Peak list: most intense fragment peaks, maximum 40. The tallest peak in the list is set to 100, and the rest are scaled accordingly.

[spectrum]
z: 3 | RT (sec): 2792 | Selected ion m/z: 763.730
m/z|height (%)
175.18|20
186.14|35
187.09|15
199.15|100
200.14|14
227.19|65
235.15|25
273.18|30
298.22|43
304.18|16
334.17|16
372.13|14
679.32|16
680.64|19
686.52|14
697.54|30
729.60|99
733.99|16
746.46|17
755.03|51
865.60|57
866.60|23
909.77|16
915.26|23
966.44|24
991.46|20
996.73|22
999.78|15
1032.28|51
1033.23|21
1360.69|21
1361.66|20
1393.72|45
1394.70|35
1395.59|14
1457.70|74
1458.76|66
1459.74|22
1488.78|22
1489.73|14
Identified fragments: 175.18 [y1 +R], 304.18 [y2 +E], 679.32 [y5 +NM[+15.9949]N], 966.44 [y7 +TW], 1360.69 [y11], 680.64 [y11 2+], 1457.70 [y12 +P], 729.60 [y12 2+], 865.60 [y15 2+ +SGK], 915.26 [y16 2+ +V], 996.73 [y17 2+ +Y], 1032.28 [y18 2+ +A], 227.19 [b2 +II], 298.22 [b3 +A], 199.15 [a2], 1361.66 [y11 13C], 1458.76 [y12 13C]
Possible identities:
  IIAYVSGKPPPTVTWNM[+15.9949]NER: 99%
Modifications: oxidation on M17
Molecular formula: C103H161N27O30S
Calculated monoisotopic mass: 2288.1623 Da
Backbone bonds with an ion: 10 of 19
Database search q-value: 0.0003
Protein match: Titin (TTN, Q8WZ42)
Position in protein: 17471-17490
Measured neutral mass: 2288.168 Da
Stretches of unproven order: S6-K8, P10-V13, T14-W15, N16-N18

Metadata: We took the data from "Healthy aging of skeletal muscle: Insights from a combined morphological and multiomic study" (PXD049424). The sample is from Homo sapiens. Recorded for this sample: material: skeletal muscle biopsy; clinical group: healthy (no neuromuscular disorder); extract: whole tissue protein lysate, tryptic digest. The digest was prepared with trypsin. Instrument: Orbitrap Fusion Lumos (fragmentation by HCD). Fragment tolerance: 0.5 m/z.